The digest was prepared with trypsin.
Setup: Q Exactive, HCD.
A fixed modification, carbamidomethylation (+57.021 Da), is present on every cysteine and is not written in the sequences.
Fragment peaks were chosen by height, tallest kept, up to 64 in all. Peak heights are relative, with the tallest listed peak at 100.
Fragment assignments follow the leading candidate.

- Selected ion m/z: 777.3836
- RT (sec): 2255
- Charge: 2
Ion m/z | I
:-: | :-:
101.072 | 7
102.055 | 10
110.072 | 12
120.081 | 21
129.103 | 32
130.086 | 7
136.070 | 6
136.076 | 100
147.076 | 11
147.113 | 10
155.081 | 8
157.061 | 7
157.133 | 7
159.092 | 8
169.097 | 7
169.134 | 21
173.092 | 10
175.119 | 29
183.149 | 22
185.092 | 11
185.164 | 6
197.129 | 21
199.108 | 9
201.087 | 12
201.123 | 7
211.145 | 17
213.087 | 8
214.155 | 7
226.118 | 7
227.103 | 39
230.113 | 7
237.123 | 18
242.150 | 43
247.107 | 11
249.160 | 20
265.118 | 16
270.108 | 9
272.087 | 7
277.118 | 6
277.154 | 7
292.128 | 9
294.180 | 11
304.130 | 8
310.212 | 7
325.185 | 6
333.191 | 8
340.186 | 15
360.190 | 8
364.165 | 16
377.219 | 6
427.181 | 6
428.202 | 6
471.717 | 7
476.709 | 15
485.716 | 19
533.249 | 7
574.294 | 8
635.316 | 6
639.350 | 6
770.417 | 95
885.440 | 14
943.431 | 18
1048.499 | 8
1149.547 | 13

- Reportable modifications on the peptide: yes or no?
  No reportable modification.

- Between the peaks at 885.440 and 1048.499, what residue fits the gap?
  The distance between the peaks is 163.059, which fits the residue mass of tyrosine (Y), 163.063.

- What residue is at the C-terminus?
  Arginine (R).

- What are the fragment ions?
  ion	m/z
a2	101.072
immonium E	102.055
immonium Y	136.076
y1	175.119
a3	214.155
b3	242.150
y5	574.294
y7	770.417
y8	885.440
y9	1048.499
y10	1149.547

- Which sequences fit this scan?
    GALYTYDPVGNVER (prob. 99%)

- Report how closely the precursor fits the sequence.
  The mass error is +0.3 ppm, as the calculated m/z is 777.3834.